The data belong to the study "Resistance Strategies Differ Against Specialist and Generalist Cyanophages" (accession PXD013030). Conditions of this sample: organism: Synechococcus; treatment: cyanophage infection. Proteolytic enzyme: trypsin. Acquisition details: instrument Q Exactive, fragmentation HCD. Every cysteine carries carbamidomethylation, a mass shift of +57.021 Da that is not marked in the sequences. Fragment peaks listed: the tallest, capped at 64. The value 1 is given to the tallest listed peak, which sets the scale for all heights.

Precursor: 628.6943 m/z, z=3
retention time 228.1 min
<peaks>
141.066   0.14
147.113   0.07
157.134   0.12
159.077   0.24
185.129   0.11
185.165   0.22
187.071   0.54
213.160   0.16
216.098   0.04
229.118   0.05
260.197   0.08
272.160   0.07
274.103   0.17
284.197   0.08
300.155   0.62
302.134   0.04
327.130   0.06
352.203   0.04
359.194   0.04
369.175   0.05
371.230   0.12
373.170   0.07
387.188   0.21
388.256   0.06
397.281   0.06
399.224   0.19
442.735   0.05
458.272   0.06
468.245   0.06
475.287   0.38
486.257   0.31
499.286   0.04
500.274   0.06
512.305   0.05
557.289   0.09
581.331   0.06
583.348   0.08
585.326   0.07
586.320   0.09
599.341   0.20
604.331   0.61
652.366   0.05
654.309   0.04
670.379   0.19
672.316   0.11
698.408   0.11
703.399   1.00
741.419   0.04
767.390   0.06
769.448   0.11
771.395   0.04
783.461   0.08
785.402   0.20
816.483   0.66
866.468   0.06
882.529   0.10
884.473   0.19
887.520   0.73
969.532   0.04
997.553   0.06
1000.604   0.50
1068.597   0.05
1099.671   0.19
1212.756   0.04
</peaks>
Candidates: {"GELVSDALVLAIVESQLK": 0.99}
Molecular formula: C84H146N20O28; Calculated monoisotopic mass: 1883.0615 Da; Share of listed intensity explained: 83%; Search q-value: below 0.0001; Measured neutral mass: 1883.061 Da
Assigned peaks: 703.399 y6+ | 887.520 y8+ | 816.483 y7+ | 300.155 b3+ | 604.331 y5+ | 187.071 b2+ | 1000.604 y9+ | 475.287 y4+ | 486.257 b5+ | 159.077 a2+ | 185.165 int(LV-CO) | 387.188 int(SDAL) | 785.402 b8+ | 399.224 b4+ | 884.473 b9+ | 1099.671 y10+ | 274.103 int(SDA) | 213.160 int(LV) | 157.134 int(AL-CO) | 371.230 y3-NH3+ | 185.129 int(AL) | 672.316 b7+ | 586.320 y5-H2O+ | 284.197 int(ALV) | 260.197 y2+ | 272.160 a3+ | 373.170 int(VSDA) | 147.113 y1+ | 388.256 y3+ | 997.553 b10+ | 767.390 b8-H2O+ | 468.245 b5-H2O+ | 397.281 int(ALVL) | 866.468 b9-H2O+ | 1068.597 b11+ | 229.118 int(VE) | 216.098 int(SQ) | 1212.756 y11+ | 302.134 int(VSD) | 654.309 b7-H2O+ | 352.203 y6++